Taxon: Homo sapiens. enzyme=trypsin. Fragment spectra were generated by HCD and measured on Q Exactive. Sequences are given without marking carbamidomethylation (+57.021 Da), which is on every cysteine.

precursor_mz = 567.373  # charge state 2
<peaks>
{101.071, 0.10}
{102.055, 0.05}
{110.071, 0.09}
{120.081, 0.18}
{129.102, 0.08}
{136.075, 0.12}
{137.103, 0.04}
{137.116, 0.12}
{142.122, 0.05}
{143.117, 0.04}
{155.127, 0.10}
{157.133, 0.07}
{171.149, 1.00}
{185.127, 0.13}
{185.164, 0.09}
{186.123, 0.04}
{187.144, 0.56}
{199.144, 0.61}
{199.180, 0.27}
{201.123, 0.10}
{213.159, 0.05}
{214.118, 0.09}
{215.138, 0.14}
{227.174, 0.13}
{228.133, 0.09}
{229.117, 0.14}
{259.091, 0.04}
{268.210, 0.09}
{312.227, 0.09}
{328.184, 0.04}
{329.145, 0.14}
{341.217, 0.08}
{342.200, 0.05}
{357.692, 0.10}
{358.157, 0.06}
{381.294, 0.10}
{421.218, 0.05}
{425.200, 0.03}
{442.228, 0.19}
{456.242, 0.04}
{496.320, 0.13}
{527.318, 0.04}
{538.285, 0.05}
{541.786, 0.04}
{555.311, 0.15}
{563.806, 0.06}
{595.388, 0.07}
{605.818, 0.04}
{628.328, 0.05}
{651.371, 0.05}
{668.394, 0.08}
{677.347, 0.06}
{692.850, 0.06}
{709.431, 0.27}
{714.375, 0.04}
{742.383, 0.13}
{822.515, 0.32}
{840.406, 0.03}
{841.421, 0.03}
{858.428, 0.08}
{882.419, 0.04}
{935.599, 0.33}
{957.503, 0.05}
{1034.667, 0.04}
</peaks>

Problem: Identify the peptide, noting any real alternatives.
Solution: VVILNVDLLK(+8)
Certainty: confident, 99%
Competing matches: -

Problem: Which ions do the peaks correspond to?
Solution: {"137.12": "y1-H2O", "155.13": "y1", "171.15": "a2", "185.16": "internal VI-CO", "186.12": "internal NV-CO", "199.14": "b2", "199.18": "internal IL-CO", "201.12": "internal DL-CO", "213.16": "internal VI", "214.12": "internal NV", "227.17": "internal IL", "228.13": "internal LN", "229.12": "internal DL", "268.21": "y2", "312.23": "b3", "328.18": "internal VDL", "329.15": "internal NVD", "341.22": "internal ILN", "342.20": "internal DLL", "381.29": "y3", "442.23": "internal LNVD", "496.32": "y4", "595.39": "y5", "709.43": "y6", "822.52": "y7", "935.60": "y8", "1034.67": "y9"}

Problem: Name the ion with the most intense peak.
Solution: The peak at m/z 171.149 belongs to a2, i.e. the first 2 residues (VV), charge 1+, minus CO.